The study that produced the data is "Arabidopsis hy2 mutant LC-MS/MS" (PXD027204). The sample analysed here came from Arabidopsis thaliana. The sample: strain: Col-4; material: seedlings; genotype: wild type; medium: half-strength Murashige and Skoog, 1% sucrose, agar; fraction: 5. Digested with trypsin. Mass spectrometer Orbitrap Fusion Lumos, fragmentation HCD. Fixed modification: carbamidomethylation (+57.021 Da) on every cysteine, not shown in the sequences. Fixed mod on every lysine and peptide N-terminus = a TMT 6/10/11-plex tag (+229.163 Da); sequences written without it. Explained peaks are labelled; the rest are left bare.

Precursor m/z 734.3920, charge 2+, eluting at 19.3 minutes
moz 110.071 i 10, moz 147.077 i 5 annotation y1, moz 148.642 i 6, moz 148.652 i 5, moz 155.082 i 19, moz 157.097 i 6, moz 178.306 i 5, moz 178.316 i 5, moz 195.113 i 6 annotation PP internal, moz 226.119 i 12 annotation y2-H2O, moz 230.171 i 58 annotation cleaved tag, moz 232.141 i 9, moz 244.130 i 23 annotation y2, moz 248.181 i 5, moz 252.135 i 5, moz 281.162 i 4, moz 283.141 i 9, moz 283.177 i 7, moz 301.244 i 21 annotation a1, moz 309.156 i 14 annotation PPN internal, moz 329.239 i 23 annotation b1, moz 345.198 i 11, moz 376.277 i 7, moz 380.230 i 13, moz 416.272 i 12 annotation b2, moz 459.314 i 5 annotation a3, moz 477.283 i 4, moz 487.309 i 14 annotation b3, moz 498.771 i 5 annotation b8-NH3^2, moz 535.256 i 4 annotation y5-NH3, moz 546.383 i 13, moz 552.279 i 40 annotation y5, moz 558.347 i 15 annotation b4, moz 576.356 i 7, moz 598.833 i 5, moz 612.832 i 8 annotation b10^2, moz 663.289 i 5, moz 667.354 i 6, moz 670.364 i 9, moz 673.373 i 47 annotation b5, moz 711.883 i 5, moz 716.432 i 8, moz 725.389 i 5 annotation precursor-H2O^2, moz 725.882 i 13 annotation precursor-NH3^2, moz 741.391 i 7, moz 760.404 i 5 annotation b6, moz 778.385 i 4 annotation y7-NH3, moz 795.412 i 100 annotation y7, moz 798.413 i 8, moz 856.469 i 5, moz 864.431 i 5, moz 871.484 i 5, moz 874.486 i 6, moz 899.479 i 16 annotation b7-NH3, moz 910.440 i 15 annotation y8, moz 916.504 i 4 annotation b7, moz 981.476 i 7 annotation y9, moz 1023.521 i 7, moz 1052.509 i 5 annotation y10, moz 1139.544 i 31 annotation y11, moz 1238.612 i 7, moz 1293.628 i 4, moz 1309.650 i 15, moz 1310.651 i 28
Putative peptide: VSAAN(+0.98)SRPPNPQ - 0.99
Modifications: deamidation on N5
Calculated monoisotopic mass: 1466.7680 Da
Mass error: +1.0 ppm
Explained intensity: 64%
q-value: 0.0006
Measured neutral mass: 1466.769 Da
Residues the ladder does not order: P8-N10